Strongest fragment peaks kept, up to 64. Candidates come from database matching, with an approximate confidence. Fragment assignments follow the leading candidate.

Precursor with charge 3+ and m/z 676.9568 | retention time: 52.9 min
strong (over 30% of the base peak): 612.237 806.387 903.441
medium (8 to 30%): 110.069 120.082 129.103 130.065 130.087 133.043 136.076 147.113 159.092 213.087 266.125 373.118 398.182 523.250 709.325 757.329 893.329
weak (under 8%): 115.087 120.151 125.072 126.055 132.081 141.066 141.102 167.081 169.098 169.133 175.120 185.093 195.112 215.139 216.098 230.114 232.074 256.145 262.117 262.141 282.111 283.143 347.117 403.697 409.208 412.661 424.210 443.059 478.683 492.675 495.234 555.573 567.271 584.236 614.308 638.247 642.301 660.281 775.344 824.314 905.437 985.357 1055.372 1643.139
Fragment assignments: 147.113 -> y1, 262.141 -> y2, 409.208 -> y3, 523.250 -> y4, 709.325 -> y5, 806.387 -> y6, 403.697 -> y6^2, 903.441 -> y7, 266.125 -> b3, 612.237 -> b5, 824.314 -> b7, 412.661 -> b7^2, 492.675 -> b8^2, 1055.372 -> b9, 129.103 -> y1-18, 130.087 -> y1-17, 141.102 -> internal AP-28, 169.098 -> internal AP, 185.093 -> internal PD-28, 195.112 -> internal PP, 213.087 -> internal PD, 232.074 -> internal C[Carbamidomethyl]A, 262.117 -> internal NF, 347.117 -> internal WC[Carbamidomethyl], 373.118 -> internal C[Carbamidomethyl]PD, 398.182 -> internal PWN, 495.234 -> internal PPWN, 642.301 -> internal PPWNF, 660.281 -> internal PWNFD, 757.329 -> internal PPWNFD, 110.069 -> imm. H, 120.082 -> imm. F, 133.043 -> imm. C(cam), 159.092 -> imm. W
Peptide: AGHWC[Carbamidomethyl]PDC[Carbamidomethyl]AAPPWNFDK, 0.99
Mods: carbamidomethylation on C5 and carbamidomethylation on C8
Chemical formula: C91H121N25O25S2
Monoisotopic mass: 2027.8407 Da
Precursor mass error: +3.9 ppm
Intensity explained: 77%
From protein: Uncharacterized protein (TPHV1_20145, A0A0B7GT21)
Protein positions: 467-483
Observed mass: 2027.849 Da
Residues the ladder does not order: A1-H3, W4-C5, P6-D7

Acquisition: The sample: material: cell pellet. The protease used was trypsin. Measured on Q Exactive.